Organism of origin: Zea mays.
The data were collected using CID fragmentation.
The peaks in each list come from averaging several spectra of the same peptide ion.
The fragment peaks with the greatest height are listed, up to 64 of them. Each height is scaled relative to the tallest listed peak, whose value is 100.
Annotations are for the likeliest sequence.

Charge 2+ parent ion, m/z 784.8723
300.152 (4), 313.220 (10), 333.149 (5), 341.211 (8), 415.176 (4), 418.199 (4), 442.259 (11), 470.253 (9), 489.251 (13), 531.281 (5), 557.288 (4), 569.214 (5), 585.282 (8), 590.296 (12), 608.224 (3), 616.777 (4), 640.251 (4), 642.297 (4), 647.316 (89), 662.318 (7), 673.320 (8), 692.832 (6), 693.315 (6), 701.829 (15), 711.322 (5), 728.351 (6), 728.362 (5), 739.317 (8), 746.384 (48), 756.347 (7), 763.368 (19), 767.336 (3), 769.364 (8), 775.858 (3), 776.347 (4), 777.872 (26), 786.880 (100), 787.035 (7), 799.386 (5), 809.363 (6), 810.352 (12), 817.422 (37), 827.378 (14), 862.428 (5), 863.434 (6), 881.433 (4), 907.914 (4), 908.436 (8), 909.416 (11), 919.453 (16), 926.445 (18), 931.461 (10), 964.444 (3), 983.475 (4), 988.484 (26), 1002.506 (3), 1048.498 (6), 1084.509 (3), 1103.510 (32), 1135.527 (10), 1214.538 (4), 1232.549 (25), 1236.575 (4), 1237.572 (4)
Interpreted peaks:
- y3 +QDR, 418.20
- y4 +L, 531.28
- y5 +M, 662.32
- y6 +T, 763.37
- y7 +V, 862.43
- y8 +G, 919.45
- y9 +E, 1048.50
- y10 +S, 1135.53
- y11 +T, 1236.58
- b3 +ANF, 333.15
- prec-H2O++, 775.86
- prec-NH3++, 776.35
- y11 iso1, 1237.57
Best hit: ANFTSEGVTMLQDR 90%
Modified residues: none | Chemical formula: C65H105N19O24S | Backbone bonds with an ion: 9 of 13